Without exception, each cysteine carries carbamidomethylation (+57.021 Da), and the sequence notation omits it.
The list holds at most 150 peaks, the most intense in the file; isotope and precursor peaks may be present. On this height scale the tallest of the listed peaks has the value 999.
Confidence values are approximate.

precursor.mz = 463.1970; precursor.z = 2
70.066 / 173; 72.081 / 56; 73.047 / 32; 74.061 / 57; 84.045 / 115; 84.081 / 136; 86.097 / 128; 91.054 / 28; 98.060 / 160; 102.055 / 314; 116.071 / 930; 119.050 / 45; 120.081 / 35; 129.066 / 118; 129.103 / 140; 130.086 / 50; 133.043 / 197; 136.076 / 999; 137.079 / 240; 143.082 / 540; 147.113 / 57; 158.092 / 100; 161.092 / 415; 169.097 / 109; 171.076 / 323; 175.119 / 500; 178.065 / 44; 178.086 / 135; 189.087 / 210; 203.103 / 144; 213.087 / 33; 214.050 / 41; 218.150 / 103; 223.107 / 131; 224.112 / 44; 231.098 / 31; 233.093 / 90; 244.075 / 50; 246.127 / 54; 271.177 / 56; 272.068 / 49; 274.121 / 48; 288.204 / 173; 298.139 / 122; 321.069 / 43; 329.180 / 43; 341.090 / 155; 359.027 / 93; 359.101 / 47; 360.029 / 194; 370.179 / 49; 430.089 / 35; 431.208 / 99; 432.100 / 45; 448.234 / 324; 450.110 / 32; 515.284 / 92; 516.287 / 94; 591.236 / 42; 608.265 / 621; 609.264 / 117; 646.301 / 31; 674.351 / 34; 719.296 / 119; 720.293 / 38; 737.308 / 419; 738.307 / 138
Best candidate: STECCLR (prob. 0.99)
Modified residues: only the fixed ones; Calculated mass: 924.3793 Da; Error: +0.1 ppm; Share of listed intensity explained: 44%; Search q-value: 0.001; Protein: Acetyl-coenzyme A carboxylase carboxyl transferase subunit alpha (accA, A0A1I7NRY4); Measured neutral mass: 924.379 Da
Peak annotations: 74.061 (imm(T)); 84.045 (imm(E-H2O)); 86.097 (imm(L/I)); 102.055 (imm(E)); 133.043 (imm(C(cam))); 158.092 (y1-NH3); 161.092 (a2); 171.076 (b2-H2O); 175.119 (y1); 189.087 (b2); 271.177 (y2-NH3); 288.204 (y2); 431.208 (y3-NH3); 432.100 (internal-ECC-H2O); 448.234 (y3); 450.110 (internal-ECC); 591.236 (y4-NH3); 608.265 (y4); 609.264 (y4 13C); 719.296 (y5-H2O); 720.293 (y5-H2O 13C); 737.308 (y5); 738.307 (y5 13C)

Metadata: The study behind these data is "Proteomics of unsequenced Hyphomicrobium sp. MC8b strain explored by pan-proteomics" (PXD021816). The material is from Hyphomicrobium sp. MC8b. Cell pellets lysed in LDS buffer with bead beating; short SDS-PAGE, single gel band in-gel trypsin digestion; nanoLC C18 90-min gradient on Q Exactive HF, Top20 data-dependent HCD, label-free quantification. Sample details: strain: MC8b; material: cells; medium: mineral minimal medium; time: exponential phase; genome: PRJEB40967. Protease: trypsin. Acquired on Q Exactive HF.